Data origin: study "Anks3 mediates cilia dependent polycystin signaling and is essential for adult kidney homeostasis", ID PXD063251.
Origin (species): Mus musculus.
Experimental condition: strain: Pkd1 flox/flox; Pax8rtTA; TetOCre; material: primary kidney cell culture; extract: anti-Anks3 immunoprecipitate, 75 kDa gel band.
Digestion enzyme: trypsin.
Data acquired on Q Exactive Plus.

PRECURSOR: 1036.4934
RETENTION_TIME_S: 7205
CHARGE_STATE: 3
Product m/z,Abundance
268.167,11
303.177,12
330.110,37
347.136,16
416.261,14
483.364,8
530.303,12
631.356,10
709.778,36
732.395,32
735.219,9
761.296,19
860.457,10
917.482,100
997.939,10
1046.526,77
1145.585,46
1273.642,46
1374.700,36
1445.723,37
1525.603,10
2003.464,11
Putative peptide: EAM[Oxidation]C[Carbamidomethyl]PGVSGEDSSLLLATQVEGQTTNLQR (very likely, 90%)
Formula: C126H211N37O50S2
Calculated mass: 3106.4547 Da
Precursor error: +1.2 ppm
Explained intensity: 81%
Bond coverage: 13 of 28
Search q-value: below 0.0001
Species: Mus musculus
Peak labels: {"303.177": "y(2)", "330.110": "b(3)-H2O", "416.261": "y(3)", "530.303": "y(4)", "631.356": "y(5)", "732.395": "y(6)", "761.296": "b(7)", "860.457": "y(7)", "917.482": "y(8)", "1046.526": "y(9)", "1145.585": "y(10)", "1273.642": "y(11)", "1374.700": "y(12)", "1445.723": "y(13)"}